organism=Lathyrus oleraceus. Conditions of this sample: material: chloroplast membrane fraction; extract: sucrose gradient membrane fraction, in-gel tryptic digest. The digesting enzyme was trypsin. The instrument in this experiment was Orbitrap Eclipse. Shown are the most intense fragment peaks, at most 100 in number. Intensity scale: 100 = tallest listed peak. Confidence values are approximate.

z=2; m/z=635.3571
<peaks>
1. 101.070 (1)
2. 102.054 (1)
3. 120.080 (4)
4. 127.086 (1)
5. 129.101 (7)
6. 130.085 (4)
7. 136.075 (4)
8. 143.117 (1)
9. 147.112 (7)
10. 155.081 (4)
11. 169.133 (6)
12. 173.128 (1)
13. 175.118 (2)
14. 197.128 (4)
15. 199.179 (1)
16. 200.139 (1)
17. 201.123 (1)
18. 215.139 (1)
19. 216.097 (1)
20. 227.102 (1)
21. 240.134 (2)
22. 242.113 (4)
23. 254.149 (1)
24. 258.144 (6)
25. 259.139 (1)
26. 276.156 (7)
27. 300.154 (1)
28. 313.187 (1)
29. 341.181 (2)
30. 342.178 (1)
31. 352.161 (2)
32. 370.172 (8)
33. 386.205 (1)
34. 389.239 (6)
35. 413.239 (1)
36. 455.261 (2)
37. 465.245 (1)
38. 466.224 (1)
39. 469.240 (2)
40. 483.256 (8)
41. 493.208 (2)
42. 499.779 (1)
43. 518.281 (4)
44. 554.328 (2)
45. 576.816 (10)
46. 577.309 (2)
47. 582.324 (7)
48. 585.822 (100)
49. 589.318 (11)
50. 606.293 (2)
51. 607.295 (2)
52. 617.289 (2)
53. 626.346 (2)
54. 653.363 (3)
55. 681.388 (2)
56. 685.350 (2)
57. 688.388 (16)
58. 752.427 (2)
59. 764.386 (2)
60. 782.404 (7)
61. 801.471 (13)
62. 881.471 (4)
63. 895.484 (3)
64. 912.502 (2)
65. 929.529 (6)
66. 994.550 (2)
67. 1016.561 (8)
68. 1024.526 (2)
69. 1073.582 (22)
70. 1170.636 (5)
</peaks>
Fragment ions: y1 147.112, y2 276.156, y3 389.239, y4 518.281, y5 589.318, y6 688.388, y7 801.471, y8 929.529, y9 1016.561, y10 1073.582, y11 1170.636, y11++ 585.822, b2 197.128, b3 254.149, b4 341.181, b5 469.240, b6 582.324, b7 681.388, b8 752.427, b9 881.471, b10 994.550, y1-H2O 129.101, y1-NH3 130.085, y2-H2O 258.144, y8-NH3 912.502, y9-H2O++ 499.779, y11-H2O++ 576.816, y11-NH3++ 577.309, a2 169.133, a4 313.187, a6 554.328, parent-H2O++ 626.346, int(PG-CO) 127.086, int(PG) 155.081, int(SQ) 216.097, int(PGS) 242.113, int(VAE) 300.154, int(PGSQ) 370.172, int(GSQI) 386.205, int(IVAE) 413.239, int(PGSQI) 483.256, immonium Q 101.070, immonium E 102.054
Putative peptide: VPGSQIVAEIEK, 99%
Mods: none | Bond coverage: 11 of 11 | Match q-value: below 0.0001 | Order not fixed by the main ion series: none